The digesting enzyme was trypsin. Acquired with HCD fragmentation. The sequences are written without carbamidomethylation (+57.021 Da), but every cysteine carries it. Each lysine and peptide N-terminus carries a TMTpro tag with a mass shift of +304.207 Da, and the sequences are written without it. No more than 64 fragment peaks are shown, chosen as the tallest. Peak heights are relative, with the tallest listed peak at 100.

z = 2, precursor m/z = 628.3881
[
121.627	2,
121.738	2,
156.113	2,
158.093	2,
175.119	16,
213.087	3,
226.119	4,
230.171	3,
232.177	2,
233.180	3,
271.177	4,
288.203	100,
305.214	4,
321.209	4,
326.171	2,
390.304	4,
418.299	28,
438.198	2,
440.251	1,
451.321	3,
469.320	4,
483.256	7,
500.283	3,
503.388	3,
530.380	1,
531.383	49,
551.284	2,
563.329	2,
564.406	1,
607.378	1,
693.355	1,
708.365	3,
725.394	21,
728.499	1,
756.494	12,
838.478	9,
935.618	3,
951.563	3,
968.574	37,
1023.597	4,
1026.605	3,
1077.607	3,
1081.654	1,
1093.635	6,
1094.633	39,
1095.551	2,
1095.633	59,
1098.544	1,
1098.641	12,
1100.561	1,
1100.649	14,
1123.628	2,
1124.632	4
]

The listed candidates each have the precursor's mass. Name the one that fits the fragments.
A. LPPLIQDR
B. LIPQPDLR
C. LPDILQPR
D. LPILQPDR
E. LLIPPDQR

Candidate B, LIPQPDLR.

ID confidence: 0.98
Explained peaks:
175.119: y1
288.203: y2
500.283: y4
725.394: y6
838.478: y7
418.299: b1
531.383: b2
756.494: b4
968.574: b6
1081.654: b7
158.093: y1-17
271.177: y2-17
483.256: y4-17
708.365: y6-17
390.304: a1
503.388: a2
728.499: a4
213.087: int(PD)
226.119: int(PQ)
326.171: int(PDL)
438.198: int(PQPD)
551.284: int(PQPDL)
305.214: tag ion